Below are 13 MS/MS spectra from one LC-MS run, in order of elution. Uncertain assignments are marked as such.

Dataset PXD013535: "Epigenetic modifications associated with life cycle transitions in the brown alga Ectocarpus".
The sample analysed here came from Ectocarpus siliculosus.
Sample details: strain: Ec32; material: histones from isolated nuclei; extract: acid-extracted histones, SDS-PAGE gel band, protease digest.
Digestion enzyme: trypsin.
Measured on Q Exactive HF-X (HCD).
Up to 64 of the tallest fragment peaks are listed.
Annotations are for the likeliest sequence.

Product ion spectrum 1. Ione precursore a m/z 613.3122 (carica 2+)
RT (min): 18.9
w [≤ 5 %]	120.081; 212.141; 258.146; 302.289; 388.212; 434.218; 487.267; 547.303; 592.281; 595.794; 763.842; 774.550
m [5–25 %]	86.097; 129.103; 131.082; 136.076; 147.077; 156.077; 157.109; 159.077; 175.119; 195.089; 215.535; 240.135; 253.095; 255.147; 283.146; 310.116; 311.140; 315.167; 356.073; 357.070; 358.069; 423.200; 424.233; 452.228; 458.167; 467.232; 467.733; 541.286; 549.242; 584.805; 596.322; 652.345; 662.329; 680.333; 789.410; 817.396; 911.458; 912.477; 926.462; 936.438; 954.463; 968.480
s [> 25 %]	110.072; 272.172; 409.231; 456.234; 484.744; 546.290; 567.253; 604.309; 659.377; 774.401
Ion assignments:
y1 +R: 175.119
y2 +P: 272.172
y3 +H: 409.231
y8: 911.458
y8++: 456.234
y9 +G: 968.480
y9++: 484.744
b8: 817.396
b9 +H: 954.463
y1-H2O: 157.109
y2-NH3: 255.147
b9-H2O: 936.438
a8: 789.410
a9: 926.462
prec-H2O++: 604.309
imm. H: 110.072
Likeliest peptide: SR[Methyl]GGDSSRHPR - 25%

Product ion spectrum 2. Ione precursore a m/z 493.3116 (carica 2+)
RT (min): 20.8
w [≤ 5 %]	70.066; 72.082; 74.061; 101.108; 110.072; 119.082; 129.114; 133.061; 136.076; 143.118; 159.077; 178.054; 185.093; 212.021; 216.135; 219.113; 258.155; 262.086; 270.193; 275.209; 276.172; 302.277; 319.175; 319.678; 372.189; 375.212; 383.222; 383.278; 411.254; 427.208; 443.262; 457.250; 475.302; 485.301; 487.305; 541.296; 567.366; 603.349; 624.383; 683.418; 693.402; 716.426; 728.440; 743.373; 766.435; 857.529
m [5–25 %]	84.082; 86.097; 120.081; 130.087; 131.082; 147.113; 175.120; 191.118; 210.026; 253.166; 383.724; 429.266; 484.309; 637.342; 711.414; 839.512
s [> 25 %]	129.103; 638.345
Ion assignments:
y1 +K: 147.113
y2 +K: 275.209
y6: 603.349
y7 +L: 716.426
b2 +LR: 270.193
b3 +L: 383.278
b5 +PS: 567.366
b6 +G: 624.383
b7 +S: 711.414
b8 +K: 839.512
y1-H2O: 129.103
y1-NH3: 130.087
b2-NH3: 253.166
b7-H2O: 693.402
b8-H2O++: 411.254
a7: 683.418
prec-H2O++: 484.309
imm. P: 70.066
imm. K-NH3: 84.082
imm. L/I: 86.097
imm. K: 101.108
imm. R: 129.114
Likeliest peptide: LRLPSGSKK - 85%
Protein match: Uncharacterized protein (Esi_0092_0010, D7G8U3)

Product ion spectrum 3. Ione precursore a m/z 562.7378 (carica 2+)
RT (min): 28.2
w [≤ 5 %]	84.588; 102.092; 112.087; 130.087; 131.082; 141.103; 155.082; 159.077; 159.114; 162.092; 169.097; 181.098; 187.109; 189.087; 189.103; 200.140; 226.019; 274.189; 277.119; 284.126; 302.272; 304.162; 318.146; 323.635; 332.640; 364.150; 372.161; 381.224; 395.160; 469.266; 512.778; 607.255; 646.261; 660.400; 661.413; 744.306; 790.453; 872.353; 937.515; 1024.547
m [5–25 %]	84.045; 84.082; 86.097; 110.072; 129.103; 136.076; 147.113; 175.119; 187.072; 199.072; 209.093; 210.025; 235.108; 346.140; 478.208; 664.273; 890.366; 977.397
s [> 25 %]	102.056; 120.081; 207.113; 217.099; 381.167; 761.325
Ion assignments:
y3 +C[Carbamidomethyl]ER[Methyl]: 478.208
y4 +E: 607.255
y5 +G: 664.273
y5++: 332.640
y6 +P: 761.325
y6++: 381.167
y7 +E: 890.366
y8 +S: 977.397
b2 +FS: 235.108
b3 +E: 364.150
y5-H2O: 646.261
y5-H2O++: 323.635
y6-NH3: 744.306
y6-H2O++: 372.161
y7-H2O: 872.353
b2-H2O: 217.099
b3-H2O: 346.140
a2: 207.113
PG internal: 155.082
GE-CO internal: 159.077
GE internal: 187.072
EPG internal: 284.126
imm. E-H2O: 84.045
imm. E: 102.056
imm. F: 120.081
Likeliest peptide: FSEPGEC[Carbamidomethyl]ER[Methyl] - 50%; FSEPGEC[Carbamidomethyl]E[Methyl]R - 40%; FSEPGE[Methyl]C[Carbamidomethyl]ER - 5%
Positional isomers that this scan does not fully resolve.
Protein match: Uncharacterized protein (Esi_0059_0139, D8LQB5)

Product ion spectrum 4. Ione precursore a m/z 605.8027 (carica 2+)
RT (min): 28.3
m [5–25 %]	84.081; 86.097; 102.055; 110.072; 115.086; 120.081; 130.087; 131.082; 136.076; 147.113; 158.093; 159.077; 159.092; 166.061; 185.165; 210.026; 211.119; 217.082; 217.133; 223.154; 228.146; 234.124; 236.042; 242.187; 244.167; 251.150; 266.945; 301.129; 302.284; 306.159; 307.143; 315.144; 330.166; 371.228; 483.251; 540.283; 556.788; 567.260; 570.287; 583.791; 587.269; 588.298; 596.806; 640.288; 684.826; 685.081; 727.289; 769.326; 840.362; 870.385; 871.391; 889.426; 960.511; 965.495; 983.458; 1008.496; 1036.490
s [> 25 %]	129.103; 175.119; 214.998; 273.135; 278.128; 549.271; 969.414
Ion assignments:
y1 +K: 147.113
y2 +C[Carbamidomethyl]: 307.143
y4 +PY: 567.260
y5 +C[Carbamidomethyl]: 727.289
y6 +I: 840.362
y7 +E: 969.414
b2 +IK: 242.187
b3 +E: 371.228
y1-H2O: 129.103
y1-NH3: 130.087
imm. K-NH3: 84.081
imm. L/I: 86.097
imm. E: 102.055
imm. Y: 136.076
Likeliest peptide: IKEIC[Carbamidomethyl]PYC[Carbamidomethyl]K - 90%
Protein match: Methionine synthase (MTR, D7FUT0)

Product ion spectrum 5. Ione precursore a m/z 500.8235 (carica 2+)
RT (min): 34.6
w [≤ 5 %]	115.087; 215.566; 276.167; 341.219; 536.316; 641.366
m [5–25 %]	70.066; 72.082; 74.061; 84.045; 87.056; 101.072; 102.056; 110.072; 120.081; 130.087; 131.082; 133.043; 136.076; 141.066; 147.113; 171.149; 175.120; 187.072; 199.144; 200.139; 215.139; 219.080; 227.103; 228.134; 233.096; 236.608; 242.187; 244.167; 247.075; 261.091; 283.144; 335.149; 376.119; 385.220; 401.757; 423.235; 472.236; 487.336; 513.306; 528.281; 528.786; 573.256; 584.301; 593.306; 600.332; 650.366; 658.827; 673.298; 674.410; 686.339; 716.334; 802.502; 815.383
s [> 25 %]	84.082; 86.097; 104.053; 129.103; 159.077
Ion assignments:
y1 +K: 147.113
y6: 674.410
y7 +K: 802.502
y7++: 401.757
b2 +VV: 199.144
y1-H2O: 129.103
y1-NH3: 130.087
y4-NH3++: 215.139
a2: 171.149
imm. V: 72.082
imm. T: 74.061
imm. K-NH3: 84.082
imm. L/I: 86.097
Likeliest peptide: VVKLDTVVK - 55%

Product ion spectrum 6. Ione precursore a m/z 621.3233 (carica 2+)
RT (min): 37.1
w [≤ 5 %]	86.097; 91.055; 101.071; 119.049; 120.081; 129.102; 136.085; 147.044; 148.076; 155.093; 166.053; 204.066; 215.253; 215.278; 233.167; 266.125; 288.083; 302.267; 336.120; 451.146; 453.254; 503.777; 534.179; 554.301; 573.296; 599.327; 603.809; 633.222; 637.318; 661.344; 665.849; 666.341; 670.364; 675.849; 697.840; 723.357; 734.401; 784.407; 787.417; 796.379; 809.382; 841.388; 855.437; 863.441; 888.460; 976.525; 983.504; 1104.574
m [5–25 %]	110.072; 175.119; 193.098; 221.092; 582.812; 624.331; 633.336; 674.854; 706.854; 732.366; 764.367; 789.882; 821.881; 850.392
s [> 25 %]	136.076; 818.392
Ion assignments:
y1 +R: 175.119
y6: 734.401
y7 +E: 863.441
y8 +L: 976.525
y9 +Q: 1104.574
b2 +HQ: 266.125
imm. L/I: 86.097
imm. Q: 101.071
imm. H: 110.072
imm. F: 120.081
Likeliest peptide: HQLEGNFLQR - 75%

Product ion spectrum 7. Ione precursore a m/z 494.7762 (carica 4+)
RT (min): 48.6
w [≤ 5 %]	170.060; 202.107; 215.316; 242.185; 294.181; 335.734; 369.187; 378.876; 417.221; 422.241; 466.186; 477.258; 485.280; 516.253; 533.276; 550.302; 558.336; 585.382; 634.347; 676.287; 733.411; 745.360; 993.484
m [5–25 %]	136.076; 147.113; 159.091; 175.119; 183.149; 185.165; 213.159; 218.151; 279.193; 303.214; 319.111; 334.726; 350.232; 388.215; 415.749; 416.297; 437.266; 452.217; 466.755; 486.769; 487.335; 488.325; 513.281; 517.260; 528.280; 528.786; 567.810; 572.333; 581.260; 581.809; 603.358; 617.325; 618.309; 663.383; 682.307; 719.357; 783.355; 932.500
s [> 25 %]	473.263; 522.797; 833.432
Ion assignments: no ion series assigned
Likeliest peptide: unassigned

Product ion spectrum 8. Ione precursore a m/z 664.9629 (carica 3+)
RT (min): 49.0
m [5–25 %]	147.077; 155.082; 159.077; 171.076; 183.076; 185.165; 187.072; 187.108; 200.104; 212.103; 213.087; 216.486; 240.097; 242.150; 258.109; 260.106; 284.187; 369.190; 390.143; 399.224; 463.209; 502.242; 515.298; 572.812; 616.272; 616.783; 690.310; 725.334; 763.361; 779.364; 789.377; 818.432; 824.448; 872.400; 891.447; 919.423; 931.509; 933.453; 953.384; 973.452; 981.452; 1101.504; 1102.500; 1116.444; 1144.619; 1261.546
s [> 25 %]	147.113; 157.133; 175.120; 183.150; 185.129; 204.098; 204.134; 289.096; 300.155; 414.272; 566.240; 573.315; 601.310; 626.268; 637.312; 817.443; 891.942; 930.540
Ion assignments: no ion series assigned
Likeliest peptide: no reliable match

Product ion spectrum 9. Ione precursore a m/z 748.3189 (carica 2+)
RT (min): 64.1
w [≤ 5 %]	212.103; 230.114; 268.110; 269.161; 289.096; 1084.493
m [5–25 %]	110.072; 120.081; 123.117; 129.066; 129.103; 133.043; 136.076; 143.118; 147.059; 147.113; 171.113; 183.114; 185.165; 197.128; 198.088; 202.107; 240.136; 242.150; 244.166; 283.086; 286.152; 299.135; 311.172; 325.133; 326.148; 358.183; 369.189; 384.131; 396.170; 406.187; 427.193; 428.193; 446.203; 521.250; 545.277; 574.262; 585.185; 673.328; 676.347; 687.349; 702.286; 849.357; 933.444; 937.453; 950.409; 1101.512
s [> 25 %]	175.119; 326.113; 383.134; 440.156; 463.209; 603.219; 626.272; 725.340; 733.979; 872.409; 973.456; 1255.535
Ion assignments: no ion series assigned
Likeliest peptide: no peptide assigned

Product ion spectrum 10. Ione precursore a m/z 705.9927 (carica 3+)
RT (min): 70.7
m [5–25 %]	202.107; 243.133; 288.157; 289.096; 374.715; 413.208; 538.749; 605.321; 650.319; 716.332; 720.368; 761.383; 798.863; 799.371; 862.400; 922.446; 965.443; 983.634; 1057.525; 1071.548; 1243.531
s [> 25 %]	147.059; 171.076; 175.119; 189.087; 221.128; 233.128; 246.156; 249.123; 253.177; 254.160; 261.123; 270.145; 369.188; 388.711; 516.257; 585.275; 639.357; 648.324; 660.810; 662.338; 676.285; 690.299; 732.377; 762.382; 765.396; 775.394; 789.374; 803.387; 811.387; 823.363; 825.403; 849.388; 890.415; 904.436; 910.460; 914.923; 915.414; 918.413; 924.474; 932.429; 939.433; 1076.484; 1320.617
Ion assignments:
y1 +R: 175.119
y2 +A: 246.156
y8: 939.433
y9 +H: 1076.484
y9++: 538.749
y11 +PF: 1320.617
y11++: 660.810
y13++ +FE: 798.863
y14++ +T: 849.388
b2 +ST: 189.087
b3 +V: 288.157
y7-NH3: 762.382
y12-H2O++: 716.332
b2-H2O: 171.076
b3-H2O: 270.145
y13++ iso1: 799.371
Likeliest peptide: STVMTFEPFHC[Carbamidomethyl]TFVGD[Methyl]AR - 90%; STVMTFEPFHC[Carbamidomethyl]TFVGDAR[Methyl] - 5%
Positional isomers that this scan does not fully resolve.
Protein match: ADP ribosyltransferase domain-containing protein (Esi_0125_0013, D7FIZ4)

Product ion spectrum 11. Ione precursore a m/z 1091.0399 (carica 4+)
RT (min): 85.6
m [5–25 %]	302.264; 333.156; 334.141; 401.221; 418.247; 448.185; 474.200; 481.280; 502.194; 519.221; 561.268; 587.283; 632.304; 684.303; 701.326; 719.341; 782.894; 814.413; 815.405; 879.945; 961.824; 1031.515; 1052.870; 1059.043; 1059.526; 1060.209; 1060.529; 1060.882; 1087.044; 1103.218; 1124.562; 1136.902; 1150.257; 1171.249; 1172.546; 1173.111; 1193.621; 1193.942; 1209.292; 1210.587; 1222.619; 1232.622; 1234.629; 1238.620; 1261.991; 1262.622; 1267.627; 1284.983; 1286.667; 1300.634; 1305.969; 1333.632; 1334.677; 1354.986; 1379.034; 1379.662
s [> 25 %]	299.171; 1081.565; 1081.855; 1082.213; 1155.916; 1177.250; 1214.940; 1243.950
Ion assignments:
y13++: 782.894
y28+++: 1124.562
y30+++ +GT: 1177.250
y31+++ +I: 1214.940
y32+++ +S: 1243.950
y33+++ +A: 1267.627
y34+++ +D: 1305.969
y35+++ +F: 1354.986
b3 +INA: 299.171
b5 +FD: 561.268
b6 +A: 632.304
b7 +S: 719.341
b24++: 1334.677
b7-H2O: 701.326
b8-H2O: 814.413
b8-NH3: 815.405
NAF internal: 333.156
AFD internal: 334.141
NAFD internal: 448.185
Likeliest peptide: INAFDASIGTESC[Carbamidomethyl]VM[Oxidation]SFIVQR[Methyl]PITEPGFYLERNEVQGR - 55%

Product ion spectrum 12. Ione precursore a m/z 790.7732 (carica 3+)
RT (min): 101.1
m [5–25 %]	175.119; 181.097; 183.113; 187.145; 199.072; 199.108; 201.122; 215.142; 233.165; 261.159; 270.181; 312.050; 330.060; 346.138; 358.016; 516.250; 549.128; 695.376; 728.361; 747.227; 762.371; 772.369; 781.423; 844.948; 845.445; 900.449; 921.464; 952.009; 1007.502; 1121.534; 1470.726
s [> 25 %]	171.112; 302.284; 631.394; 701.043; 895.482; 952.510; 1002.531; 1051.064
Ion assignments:
y1 +R: 175.119
y5: 631.394
y14++: 844.948
y15++ +T: 895.482
y16++ +L: 952.009
y17++ +T: 1002.531
y18++ +P: 1051.064
y18+++: 701.043
b2 +GL: 171.112
b3 +V: 270.181
PT-H2O internal: 181.097
PT internal: 199.108
y14++ iso1: 845.445
y16++ iso1: 952.510
Likeliest peptide: GLVPTLTELLQDTSRDPFVLR - 90%
Protein match: Uncharacterized protein (Esi_0018_0032, D7FNG5)

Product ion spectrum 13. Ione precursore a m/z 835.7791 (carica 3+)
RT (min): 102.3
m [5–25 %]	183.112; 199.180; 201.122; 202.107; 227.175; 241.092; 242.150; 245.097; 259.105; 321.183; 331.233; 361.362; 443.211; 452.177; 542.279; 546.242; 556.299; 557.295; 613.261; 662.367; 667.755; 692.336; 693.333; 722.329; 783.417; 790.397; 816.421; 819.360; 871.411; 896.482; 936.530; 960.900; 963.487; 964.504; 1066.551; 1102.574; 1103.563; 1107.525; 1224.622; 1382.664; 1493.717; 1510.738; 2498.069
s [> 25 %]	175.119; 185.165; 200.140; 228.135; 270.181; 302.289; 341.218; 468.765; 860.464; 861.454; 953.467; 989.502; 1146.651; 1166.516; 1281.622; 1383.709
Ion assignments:
y3 +ALK: 331.233
y7: 790.397
y8 +Y: 953.467
y9 +L: 1066.551
y11 +GT: 1224.622
y12 +G: 1281.622
y13 +T: 1382.664
y14 +Q: 1510.738
b2 +NI: 228.135
b3 +I: 341.218
b7: 783.417
y14-NH3: 1493.717
a2: 200.140
GLA internal: 242.150
IVDD internal: 443.211
Likeliest peptide: NIIIVDDLVQTGGTLYEC[Carbamidomethyl]GLALK - 90%
Protein match: Phosphoribosyltransferase domain-containing protein (Esi_0420_0016, D7G0Z8)